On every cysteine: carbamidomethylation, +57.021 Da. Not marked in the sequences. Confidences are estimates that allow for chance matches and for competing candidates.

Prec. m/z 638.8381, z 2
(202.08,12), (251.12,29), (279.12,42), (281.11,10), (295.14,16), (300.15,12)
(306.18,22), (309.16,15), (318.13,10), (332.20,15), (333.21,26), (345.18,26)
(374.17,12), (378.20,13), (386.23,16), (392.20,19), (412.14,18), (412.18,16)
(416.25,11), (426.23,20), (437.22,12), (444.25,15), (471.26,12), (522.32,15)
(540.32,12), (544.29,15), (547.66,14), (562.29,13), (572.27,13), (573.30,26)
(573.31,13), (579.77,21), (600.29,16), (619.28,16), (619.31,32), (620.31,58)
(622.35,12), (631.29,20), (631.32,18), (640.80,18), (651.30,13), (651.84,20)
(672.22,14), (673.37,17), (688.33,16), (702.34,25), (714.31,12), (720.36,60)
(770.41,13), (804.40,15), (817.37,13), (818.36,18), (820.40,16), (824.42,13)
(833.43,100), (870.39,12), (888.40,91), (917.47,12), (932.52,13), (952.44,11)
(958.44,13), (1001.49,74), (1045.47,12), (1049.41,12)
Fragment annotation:
332.20: y4
562.29: y6 +ET
619.31: y7 +G
720.36: y8 +T
833.43: y9 +L
932.52: y10 +V
345.18: b4
444.25: b5 +V
544.29: y6-H2O
702.34: y8-H2O
426.23: b5-H2O
416.25: a5
Candidate: SGLSVLTGETGAGK
Estimated probability: 90%
Not ruled out: none
PTMs: none; Chemical formula: C53H93N15O21; Theoretical neutral mass: 1275.6670 Da; Matched intensity: 26%; Order not fixed by the main ion series: S1-S4, E9-T10, G11-K14

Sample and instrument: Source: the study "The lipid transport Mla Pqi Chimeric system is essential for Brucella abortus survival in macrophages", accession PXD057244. organism=Brucella abortus. The sample: material: cell lysate; extract: Strep-tag affinity pull-down of MpcA (MagStrep XT beads). The digesting enzyme was trypsin. Spectra were acquired on timsTOF Pro.